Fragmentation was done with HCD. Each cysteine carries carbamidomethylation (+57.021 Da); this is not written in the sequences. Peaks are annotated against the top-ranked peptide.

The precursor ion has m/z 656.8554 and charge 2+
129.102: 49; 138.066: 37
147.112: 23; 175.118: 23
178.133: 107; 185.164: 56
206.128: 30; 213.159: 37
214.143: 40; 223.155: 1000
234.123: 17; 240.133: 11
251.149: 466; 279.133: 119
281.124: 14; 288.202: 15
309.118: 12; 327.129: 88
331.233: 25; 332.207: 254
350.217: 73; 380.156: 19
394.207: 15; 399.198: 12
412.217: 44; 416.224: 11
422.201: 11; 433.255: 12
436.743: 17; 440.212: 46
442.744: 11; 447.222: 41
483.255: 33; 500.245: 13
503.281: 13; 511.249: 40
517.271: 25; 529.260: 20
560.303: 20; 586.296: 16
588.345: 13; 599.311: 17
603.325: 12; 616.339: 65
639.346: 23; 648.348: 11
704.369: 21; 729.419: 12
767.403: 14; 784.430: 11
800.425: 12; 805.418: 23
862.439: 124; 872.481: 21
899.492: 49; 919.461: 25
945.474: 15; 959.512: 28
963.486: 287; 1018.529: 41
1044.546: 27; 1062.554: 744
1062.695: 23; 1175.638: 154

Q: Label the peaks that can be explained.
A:
mz,ion
279.133,y2
447.222,y4
603.325,y5
704.369,y6
805.418,y7
862.439,y8
963.486,y9
1062.554,y10
1175.638,y11
251.149,b2
350.217,b3
586.296,y5-NH3
394.207,y7-H2O++
945.474,y9-H2O
1044.546,y10-H2O
332.207,b3-H2O
433.255,b4-H2O
223.155,a2
185.164,internal IV-CO
213.159,internal IV
416.224,internal GTTR

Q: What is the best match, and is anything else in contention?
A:
- HIVTGTTRPAPY (very high)

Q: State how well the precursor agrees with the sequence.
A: Using the theoretical m/z of 656.8540, one obtains an error of +2.1 ppm.

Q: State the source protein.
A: Helicase MOV-10 (MOV10, Q9HCE1), residues 509 to 520.

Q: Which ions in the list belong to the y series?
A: y2, y4, y5, y6, y7, y8, y9, y10 and y11.

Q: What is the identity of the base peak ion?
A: The peak at m/z 223.155 is assigned to a2, which represents the first 2 residues (HI), charge 1+, minus CO.